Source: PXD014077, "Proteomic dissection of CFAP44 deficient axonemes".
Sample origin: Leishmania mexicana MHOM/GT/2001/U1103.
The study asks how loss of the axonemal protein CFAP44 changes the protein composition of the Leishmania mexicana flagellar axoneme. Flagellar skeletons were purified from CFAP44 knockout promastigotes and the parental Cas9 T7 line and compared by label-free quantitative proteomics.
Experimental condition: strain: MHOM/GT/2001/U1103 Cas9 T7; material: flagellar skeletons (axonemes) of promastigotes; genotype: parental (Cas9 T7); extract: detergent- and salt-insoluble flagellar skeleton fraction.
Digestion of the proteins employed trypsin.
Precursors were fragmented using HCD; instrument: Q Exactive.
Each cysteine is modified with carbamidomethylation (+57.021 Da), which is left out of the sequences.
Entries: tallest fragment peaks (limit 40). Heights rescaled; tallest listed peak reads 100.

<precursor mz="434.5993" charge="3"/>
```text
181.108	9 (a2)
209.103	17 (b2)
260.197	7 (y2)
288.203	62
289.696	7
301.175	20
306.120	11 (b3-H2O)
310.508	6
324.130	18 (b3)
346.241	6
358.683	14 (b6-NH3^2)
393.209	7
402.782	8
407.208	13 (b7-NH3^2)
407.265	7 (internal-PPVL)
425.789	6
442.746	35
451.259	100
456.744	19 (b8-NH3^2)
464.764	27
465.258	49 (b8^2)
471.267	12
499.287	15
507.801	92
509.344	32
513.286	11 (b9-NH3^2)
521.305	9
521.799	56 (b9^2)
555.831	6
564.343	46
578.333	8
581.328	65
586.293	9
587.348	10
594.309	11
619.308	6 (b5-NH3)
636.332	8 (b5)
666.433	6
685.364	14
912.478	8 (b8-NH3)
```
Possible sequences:
* HADRRPPVLLK: 0.99
PTMs: none
Calculated monoisotopic mass: 1300.7728 Da
Mass error: +2.5 ppm
Intensity explained: 29%
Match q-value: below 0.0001
Organism: Leishmania mexicana
Observed mass: 1300.776 Da
Order not fixed by the main ion series: H1-A2, P6-V8, L10-K11